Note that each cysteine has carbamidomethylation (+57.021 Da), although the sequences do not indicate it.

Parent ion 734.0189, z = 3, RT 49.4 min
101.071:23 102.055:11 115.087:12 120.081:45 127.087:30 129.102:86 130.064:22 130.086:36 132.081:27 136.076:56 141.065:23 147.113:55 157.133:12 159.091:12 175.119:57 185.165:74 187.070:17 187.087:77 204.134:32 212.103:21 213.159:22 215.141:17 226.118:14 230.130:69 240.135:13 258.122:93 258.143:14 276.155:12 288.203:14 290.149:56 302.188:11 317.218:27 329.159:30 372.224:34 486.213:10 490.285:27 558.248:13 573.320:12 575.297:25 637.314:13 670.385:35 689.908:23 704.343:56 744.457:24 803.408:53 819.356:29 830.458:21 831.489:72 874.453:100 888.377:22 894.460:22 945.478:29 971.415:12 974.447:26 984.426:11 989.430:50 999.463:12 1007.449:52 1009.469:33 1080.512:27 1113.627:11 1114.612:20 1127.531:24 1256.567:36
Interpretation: KGQFNEDSTLADGSLM(ox)TIEK
Match probability: 0.99
Modifications: oxidation on M16 | Theoretical neutral mass: 2199.0365 Da | Precursor error: -0.8 ppm | Share of listed intensity explained: 33% | Cleavages seen: 11 of 19 | Protein: Enoyl-[acyl-carrier-protein] reductase (NADH) (PTTT1_LOCUS28402, A0A8J9S8F9) | Order not shown by the fragments: K1-N5, S8-T9, G13-L15, T17-I18
Annotation:
ion	m/z
y1	147.113
y2	276.155
y4	490.285
y5	637.314
y8	894.460
y9	1009.469
y10	1080.512
b5	575.297
b6	704.343
b7	819.356
b9	1007.449
y1-H2O	129.102
y1-NH3	130.086
y2-H2O	258.143
y5-CH4SO	573.320
y8-CH4SO	830.458
y18-NH3^2	999.463
b8-H2O	888.377
b9-H2O	989.430
imm(Q)	101.071
imm(E)	102.055
imm(F)	120.081

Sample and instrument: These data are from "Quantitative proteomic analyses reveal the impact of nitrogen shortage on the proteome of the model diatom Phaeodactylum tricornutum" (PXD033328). Organism of origin: Phaeodactylum tricornutum. Sample details: strain: Pt1 CCMP2561; material: cells; time: 7 days. The protease used was trypsin. MS2 spectra: HCD, acquired on Q Exactive HF.